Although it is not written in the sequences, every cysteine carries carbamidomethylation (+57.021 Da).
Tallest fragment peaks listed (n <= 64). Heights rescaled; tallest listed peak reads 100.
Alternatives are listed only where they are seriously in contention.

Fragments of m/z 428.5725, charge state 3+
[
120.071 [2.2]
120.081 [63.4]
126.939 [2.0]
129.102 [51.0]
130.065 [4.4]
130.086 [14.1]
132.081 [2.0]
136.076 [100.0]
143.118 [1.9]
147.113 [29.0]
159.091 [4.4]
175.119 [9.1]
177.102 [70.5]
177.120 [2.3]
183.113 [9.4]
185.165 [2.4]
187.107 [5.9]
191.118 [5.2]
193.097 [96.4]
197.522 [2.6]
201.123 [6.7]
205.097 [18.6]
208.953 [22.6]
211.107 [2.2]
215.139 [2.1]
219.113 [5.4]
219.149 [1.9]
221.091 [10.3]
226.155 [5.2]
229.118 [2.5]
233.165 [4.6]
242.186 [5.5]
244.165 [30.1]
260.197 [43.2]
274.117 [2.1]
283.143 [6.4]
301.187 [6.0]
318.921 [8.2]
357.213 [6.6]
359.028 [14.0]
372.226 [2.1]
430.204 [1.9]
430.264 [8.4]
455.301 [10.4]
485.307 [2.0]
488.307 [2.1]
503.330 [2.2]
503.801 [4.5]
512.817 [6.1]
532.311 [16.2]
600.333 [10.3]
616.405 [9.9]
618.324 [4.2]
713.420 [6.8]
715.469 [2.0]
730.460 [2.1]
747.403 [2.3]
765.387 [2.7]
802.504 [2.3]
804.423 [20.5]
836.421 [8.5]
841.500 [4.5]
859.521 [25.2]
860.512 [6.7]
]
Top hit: GYGFGSVKLDLK
Match probability: 0.99
Close rivals: n/a
Mods: none
Chemical formula: C60H94N14O17
Precursor mass error: +2.7 ppm
Bonds covered: 9 of 11
From protein: Voltage-dependent anion-selective channel protein 2 (VDAC2, A0A2B4RHR9)
Location: 38-49
Protein's organism: Stylophora pistillata
Observed mass: 1282.696 Da
Residues the ladder does not order: G1-Y2, L9-D10
Assigned peaks: 147.11: y(1), 260.20: y(2), 488.31: y(4), 616.41: y(5), 715.47: y(6), 802.50: y(7), 859.52: y(8), 430.26: y(8)^2, 503.80: y(9)^2, 532.31: y(10)^2, 221.09: b(2), 129.10: y(1)-H2O, 130.09: y(1)-NH3, 242.19: y(2)-H2O, 357.21: y(3)-H2O, 841.50: y(8)-H2O, 193.10: a(2), 177.10: int(GF-CO), 187.11: int(SV), 201.12: int(LD-CO), 205.10: int(GF), 229.12: int(LD), 372.23: int(GSVK), 120.08: imm. F, 136.08: imm. Y

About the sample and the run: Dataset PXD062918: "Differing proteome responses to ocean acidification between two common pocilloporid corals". Sampled organism(s): Stylophora pistillata. The study asks how two pocilloporid corals, Stylophora pistillata and Pocillopora damicornis, adjust their proteomes to ocean acidification. Colonies were kept for about two months in seawater at control (~480 ppm), moderate (~940 ppm) or high (~2800 ppm) pCO2, and whole-body tissue was analysed by label-free quantitative proteomics with three or more replicates per species and treatment. Recorded for this sample: material: whole body tissue; treatment: seawater pCO2 ~940 ppm; time: 62 days; medium: seawater at 28 C; method: Q Exactive HF, label-free. Enzyme used for proteolysis: trypsin. Fragmentation = HCD.